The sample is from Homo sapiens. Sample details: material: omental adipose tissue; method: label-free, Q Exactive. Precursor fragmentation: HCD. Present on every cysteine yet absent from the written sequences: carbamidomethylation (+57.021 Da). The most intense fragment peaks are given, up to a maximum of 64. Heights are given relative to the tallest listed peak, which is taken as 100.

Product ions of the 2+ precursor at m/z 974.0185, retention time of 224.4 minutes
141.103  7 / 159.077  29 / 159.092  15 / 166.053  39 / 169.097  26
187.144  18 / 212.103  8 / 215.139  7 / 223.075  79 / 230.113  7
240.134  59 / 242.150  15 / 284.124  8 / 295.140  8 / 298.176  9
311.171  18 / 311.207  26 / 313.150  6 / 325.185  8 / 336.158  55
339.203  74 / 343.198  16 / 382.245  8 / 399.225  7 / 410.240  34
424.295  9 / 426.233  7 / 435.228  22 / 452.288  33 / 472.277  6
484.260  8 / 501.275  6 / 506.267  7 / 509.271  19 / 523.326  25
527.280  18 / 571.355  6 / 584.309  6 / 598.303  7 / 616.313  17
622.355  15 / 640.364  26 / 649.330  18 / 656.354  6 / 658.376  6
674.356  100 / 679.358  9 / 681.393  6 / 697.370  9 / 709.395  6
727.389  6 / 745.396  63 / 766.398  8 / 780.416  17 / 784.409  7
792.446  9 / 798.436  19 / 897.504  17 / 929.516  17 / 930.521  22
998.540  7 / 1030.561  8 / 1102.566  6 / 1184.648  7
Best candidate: TLQTTISAVTWAPAAVLGM(ox)
Certainty: 99%
Calculated mass: 1946.0183 Da; Mass error: +2.1 ppm; Cleavages seen: 9 of 18; Protein: Perilipin-1 (PLIN1, O60240); Protein positions: 342-360; Precursor neutral mass: 1946.022 Da; Residues whose order the peaks leave open: T1-L2, T4-I6, S7-A12, P13-A14
What each peak is: 141.103 -> internal AP-CO | 159.077 -> y2-CH4SO | 159.092 -> immonium W | 166.053 -> y1 | 169.097 -> internal AP | 187.144 -> a2 | 212.103 -> internal QT-H2O | 215.139 -> b2 | 223.075 -> y2 | 230.113 -> internal QT | 240.134 -> internal APA | 242.150 -> internal LQ | 311.171 -> internal APAA | 325.185 -> b3-H2O | 336.158 -> y3 | 339.203 -> internal PAAV | 343.198 -> b3 | 426.233 -> b4-H2O | 435.228 -> y4 | 452.288 -> internal PAAVL | 506.267 -> y5 | 527.280 -> b5-H2O | 640.364 -> b6-H2O | 658.376 -> b6 | 674.356 -> y7 | 681.393 -> y8-CH4SO | 798.436 -> b8-H2O | 897.504 -> b9-H2O